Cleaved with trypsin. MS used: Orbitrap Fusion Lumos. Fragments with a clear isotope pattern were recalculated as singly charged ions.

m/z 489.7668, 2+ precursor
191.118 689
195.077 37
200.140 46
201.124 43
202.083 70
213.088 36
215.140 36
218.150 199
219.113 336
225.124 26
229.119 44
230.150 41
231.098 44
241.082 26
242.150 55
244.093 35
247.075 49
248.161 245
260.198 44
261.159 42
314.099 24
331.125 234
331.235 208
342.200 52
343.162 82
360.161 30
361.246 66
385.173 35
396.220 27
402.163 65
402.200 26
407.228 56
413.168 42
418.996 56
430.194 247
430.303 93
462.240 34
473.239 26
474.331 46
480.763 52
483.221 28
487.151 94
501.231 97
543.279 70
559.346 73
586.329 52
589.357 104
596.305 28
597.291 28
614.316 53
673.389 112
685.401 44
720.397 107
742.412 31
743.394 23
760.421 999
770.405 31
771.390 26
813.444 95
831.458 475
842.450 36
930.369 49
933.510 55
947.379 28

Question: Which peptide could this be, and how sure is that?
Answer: {"FASNEVIAK": "99%"}

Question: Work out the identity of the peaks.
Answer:
| m/z | ion |
|---|---|
| 191.12 | a2 |
| 200.14 | y2-H2O |
| 201.12 | y2-NH3 |
| 202.08 | internal-SN |
| 218.15 | y2 |
| 219.11 | b2 |
| 229.12 | internal-EV |
| 244.09 | internal-NE |
| 331.13 | internal-SNE |
| 331.24 | y3 |
| 342.20 | internal-EVI |
| 343.16 | internal-NEV |
| 402.16 | internal-ASNE |
| 407.23 | y8-H2O++ |
| 430.19 | internal-SNEV |
| 430.30 | y4 |
| 480.76 | parent-H2O++ |
| 559.35 | y5 |
| 673.39 | y6 |
| 742.41 | y7-H2O |
| 760.42 | y7 |
| 813.44 | y8-H2O |
| 831.46 | y8 |

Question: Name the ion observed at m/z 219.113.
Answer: The ion observed at m/z 219.113 is b2. It represents the first 2 residues (FA), charge 1+.